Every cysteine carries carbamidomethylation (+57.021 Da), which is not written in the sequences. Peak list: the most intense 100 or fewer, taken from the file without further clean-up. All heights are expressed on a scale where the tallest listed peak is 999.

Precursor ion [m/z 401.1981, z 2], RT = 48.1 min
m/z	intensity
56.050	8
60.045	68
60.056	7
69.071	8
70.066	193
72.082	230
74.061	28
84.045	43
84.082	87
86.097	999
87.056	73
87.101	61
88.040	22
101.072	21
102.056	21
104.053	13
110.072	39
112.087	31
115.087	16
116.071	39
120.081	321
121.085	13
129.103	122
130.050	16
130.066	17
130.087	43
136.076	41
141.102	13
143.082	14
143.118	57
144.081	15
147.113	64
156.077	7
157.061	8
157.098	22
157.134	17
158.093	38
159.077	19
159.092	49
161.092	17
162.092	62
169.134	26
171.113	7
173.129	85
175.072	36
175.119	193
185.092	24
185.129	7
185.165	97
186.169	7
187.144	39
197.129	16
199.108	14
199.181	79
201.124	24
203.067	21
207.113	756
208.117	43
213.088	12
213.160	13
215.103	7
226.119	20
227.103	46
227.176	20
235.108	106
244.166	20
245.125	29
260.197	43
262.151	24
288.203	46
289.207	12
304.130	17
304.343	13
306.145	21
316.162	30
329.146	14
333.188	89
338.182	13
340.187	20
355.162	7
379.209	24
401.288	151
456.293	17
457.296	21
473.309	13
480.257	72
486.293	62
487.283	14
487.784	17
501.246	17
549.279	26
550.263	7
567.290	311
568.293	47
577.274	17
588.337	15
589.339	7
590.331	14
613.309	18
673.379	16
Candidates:
#1 SFSFASR	99%
Modifications: none; Elemental formula: C36H52N10O11; Theoretical neutral mass: 800.3817 Da; Precursor mass error: -0.1 ppm; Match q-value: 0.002
Annotated peaks: a1 60.045, R-NH3 immonium 112.087, F immonium 120.081, F immonium iso1 121.085, y1-NH3 158.093, y1 175.119, a2 207.113, a2 iso1 208.117, b2 235.108, y2-NH3 245.125, y2 262.151, b3-H2O 304.130, internal SFA 306.145, y3-NH3 316.162, y3 333.188, y4 480.257, y5-H2O 549.279, y5-NH3 550.263, y5 567.290, y5 iso1 568.293

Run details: Digestion of the proteins employed trypsin. The data come from Q Exactive.